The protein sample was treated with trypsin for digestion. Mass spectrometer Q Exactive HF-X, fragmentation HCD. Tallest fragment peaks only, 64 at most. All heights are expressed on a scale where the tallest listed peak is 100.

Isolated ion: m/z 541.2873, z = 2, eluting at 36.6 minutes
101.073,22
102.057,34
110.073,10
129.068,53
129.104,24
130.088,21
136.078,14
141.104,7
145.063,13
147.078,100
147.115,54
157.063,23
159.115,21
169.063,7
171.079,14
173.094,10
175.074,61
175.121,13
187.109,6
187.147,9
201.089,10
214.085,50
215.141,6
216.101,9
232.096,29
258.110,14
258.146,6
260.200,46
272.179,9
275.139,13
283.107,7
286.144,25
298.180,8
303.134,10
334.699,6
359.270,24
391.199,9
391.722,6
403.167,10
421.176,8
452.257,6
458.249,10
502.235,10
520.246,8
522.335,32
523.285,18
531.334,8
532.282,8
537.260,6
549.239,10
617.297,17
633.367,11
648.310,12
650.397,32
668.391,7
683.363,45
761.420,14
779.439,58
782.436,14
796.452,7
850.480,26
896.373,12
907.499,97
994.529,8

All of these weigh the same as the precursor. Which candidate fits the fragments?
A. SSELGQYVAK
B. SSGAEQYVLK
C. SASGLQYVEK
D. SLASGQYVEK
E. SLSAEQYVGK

SSGAEQYVLK (B).

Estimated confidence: very strong
What each peak is: y1+ (147.12) | y2+ (260.20) | y3+ (359.27) | y4+ (522.34) | y5+ (650.40) | y6+ (779.44) | y7+ (850.48) | y8+ (907.50) | y9+ (994.53) | b2+ (175.07) | b3+ (232.10) | b4+ (303.13) | y1-H2O+ (129.10) | y1-NH3+ (130.09) | y5-NH3+ (633.37) | b2-H2O+ (157.06) | b3-H2O+ (214.09) | a2+ (147.08) | a4+ (275.14) | precursor-H2O++ (532.28) | internal-GA (129.07) | internal-SG (145.06) | internal-AE-CO (173.09) | internal-AE (201.09) | internal-SGA (216.10) | internal-EQ (258.11) | internal-EQY-H2O (403.17) | internal-EQY (421.18) | internal-EQYV (520.25) | immonium Q (101.07) | immonium E (102.06) | immonium Y (136.08)